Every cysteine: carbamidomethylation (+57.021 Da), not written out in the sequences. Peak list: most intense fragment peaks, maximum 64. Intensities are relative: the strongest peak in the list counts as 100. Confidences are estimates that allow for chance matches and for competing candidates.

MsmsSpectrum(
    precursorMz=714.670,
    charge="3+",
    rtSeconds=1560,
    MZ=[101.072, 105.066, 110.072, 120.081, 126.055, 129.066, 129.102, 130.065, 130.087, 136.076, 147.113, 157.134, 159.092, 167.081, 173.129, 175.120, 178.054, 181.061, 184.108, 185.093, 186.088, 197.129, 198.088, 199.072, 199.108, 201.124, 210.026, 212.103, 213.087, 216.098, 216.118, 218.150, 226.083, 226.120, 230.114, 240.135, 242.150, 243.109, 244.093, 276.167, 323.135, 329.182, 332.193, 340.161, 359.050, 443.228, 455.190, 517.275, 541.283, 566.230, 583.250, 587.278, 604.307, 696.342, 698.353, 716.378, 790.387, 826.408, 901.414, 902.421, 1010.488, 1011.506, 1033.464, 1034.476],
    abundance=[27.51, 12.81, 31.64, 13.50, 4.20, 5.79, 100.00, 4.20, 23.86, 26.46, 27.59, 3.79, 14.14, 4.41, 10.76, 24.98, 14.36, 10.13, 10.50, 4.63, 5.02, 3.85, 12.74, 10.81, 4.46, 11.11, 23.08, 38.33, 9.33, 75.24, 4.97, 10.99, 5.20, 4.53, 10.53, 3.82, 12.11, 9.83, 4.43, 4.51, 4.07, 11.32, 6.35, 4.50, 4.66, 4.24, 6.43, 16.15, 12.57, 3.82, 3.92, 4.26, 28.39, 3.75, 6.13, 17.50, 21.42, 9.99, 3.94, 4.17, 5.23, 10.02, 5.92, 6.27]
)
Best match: SQIQTPNPNQDQWSGQNAK picked at isotope +1 [0.55]; or SQIQTPN(+0.98)PNQDQWSGQNAK [0.10]; or SQIQTPNPN(+0.98)QDQWSGQNAK [0.10]; or SQIQ(+0.98)TPNPNQDQWSGQNAK [0.10]
Fragment ions for the first candidate: 101.072 is imm(Q) | 129.102 is y1-H2O+ | 130.087 is y1-NH3+ | 147.113 is y1+ | 159.092 is imm(W) | 198.088 is b2-H2O+ | 199.072 is b2-NH3+ | 201.124 is y2-NH3+ | 216.098 is b2+ | 218.150 is y2+ | 329.182 is b3+ | 332.193 is y3+ | 340.161 is int PNQ | 443.228 is y4-NH3+ | 455.190 is int PNQD | 517.275 is y5+ | 583.250 is int PNQDQ | 587.278 is y6-NH3+ | 604.307 is y6+ | 790.387 is y7+ | 901.414 is y8-NH3+ | 902.421 is y8-NH3+ isotope | 1033.464 is y9+ | 1034.476 is y9+ isotope

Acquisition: The sample was prepared from Homo sapiens. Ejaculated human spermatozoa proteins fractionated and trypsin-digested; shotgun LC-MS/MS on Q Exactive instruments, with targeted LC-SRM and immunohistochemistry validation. The sample: material: ejaculated spermatozoa. Protein digestion was performed with trypsin. Fragment ions were generated by HCD.